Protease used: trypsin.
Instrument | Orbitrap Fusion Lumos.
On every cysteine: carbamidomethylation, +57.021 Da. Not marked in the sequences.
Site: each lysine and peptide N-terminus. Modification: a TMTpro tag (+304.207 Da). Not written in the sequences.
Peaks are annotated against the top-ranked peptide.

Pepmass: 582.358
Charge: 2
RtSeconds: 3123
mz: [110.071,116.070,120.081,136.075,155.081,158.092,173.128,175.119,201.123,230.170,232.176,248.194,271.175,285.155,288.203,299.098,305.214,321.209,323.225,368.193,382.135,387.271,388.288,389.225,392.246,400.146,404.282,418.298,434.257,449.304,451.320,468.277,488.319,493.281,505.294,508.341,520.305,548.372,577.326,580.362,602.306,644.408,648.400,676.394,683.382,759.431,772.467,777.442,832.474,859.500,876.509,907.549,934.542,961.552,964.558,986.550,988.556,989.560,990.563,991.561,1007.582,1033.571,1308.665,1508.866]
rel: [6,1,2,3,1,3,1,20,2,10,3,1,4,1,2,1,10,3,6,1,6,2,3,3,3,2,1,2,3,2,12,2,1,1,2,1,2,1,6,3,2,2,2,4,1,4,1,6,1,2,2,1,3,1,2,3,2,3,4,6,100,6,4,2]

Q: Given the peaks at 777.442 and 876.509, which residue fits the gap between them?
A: The interval measures 99.067 and matches valine (V), residue mass 99.068.

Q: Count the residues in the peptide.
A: 8 residues long.

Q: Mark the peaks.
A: {"175.119": "y1", "288.203": "y2", "387.271": "y3", "488.319": "y4", "644.408": "y6", "772.467": "y7", "392.246": "b1", "520.305": "b2", "577.326": "b3", "676.394": "b4", "777.442": "b5", "876.509": "b6", "158.092": "y1-NH3", "271.175": "y2-NH3", "759.431": "b5-H2O", "648.400": "a4", "285.155": "internal-QGV", "305.214": "cleaved tag"}

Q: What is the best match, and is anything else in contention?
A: SQGVTVLR (confidence 99%)

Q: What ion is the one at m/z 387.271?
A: m/z 387.271, ion y3, the last 3 residues (VLR), charge 1+.

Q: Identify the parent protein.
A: Alpha-methylacyl-CoA racemase (Amacr, O09174), residues 59 to 66.

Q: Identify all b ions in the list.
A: b1, b2, b3, b4, b5 and b6.